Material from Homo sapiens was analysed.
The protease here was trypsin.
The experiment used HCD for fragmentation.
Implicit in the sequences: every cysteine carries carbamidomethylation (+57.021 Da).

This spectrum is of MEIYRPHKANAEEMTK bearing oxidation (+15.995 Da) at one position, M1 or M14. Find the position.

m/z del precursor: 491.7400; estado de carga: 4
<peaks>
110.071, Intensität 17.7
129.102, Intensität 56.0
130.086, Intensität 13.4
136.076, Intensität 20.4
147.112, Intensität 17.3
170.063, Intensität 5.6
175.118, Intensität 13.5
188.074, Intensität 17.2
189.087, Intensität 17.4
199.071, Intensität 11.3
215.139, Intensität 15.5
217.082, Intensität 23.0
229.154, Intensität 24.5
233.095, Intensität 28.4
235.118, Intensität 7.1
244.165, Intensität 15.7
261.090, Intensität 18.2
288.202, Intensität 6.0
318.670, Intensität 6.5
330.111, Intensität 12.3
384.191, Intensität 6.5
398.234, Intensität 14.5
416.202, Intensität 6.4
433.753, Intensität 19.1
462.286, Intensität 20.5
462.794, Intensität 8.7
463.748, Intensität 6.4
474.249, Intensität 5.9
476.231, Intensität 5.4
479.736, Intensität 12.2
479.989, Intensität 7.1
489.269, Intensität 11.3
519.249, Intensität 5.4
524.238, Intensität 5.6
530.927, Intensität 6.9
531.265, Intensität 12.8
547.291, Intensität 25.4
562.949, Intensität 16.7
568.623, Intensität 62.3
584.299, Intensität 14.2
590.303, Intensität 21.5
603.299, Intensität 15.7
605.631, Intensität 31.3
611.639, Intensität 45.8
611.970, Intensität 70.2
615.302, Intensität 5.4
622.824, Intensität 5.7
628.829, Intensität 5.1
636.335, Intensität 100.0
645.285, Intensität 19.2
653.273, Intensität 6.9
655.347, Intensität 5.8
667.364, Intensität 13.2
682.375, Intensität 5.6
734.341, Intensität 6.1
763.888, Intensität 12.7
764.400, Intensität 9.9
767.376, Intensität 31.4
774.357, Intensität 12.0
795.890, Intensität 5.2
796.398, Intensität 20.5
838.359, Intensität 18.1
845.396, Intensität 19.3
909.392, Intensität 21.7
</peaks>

A modification at M14 accounts for y14+++ at 568.623, y15+++ at 611.639 and y8+ at 909.392, whereas one at M1 does not. MEIYRPHKANAEEM[+15.9949]TK, modified at M14.

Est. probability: 99%
Ions assigned:
110.07 → imm(H)
129.10 → y1-H2O+
130.09 → y1-NH3+
136.08 → imm(Y)
147.11 → y1+
233.10 → a2+
261.09 → b2+
519.25 → y9++
524.24 → y4+
530.93 → y13+++
531.27 → y13+++ M+1
568.62 → y14+++
611.64 → y15+++
611.97 → y15+++ M+1
653.27 → y5+
763.89 → y13-CH4SO++
774.36 → y7-CH4SO+
795.89 → y13++
838.36 → y7+
845.40 → y8-CH4SO+
909.39 → y8+